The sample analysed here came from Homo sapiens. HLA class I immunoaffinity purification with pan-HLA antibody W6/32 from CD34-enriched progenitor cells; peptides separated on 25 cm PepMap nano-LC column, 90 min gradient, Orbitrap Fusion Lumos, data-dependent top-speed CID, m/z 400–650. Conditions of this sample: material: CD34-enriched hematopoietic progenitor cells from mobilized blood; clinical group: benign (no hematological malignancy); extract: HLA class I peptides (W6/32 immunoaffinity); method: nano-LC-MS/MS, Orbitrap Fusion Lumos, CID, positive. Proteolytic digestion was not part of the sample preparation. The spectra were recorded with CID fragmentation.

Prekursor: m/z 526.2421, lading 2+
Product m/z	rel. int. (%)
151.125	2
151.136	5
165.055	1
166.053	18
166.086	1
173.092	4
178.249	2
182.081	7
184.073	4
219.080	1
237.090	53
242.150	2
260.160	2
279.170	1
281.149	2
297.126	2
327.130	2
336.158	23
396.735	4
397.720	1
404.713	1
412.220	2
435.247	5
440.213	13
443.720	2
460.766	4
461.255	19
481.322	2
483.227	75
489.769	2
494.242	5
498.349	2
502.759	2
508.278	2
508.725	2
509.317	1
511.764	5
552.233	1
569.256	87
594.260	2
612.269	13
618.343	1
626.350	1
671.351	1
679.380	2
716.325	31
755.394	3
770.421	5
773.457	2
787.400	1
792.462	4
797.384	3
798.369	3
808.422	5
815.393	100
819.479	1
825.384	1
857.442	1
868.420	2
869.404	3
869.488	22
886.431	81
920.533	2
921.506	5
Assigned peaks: y1 at 166.053; y2-CH4SO at 173.092; y2-H2O at 219.080; y2 at 237.090; b3 at 327.130; y3 at 336.158; a4 at 412.220; b4 at 440.213; y4 at 483.227; precursor-CH4SO²⁺ at 494.242; b5-NH3 at 552.233; b5 at 569.256; y5-H2O at 594.260; y5 at 612.269; b6 at 716.325; a7 at 787.400; b7-H2O at 797.384; b7-NH3 at 798.369; b7 at 815.393; b8-H2O at 868.420; b8-NH3 at 869.404; b8 at 886.431
Best match: DPNLEFVAM[+15.9949], probability 0.98
Elemental formula: C46H70N10O16S | Calculated mass: 1050.4692 Da | Error: +0.4 ppm | Explained intensity: 79% | Bonds covered: 6 of 8 | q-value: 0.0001 | Source protein: GTP-binding nuclear protein Ran (RAN, P62826) | Position in protein: 171-179 | Species: Homo sapiens | Precursor neutral mass: 1050.470 Da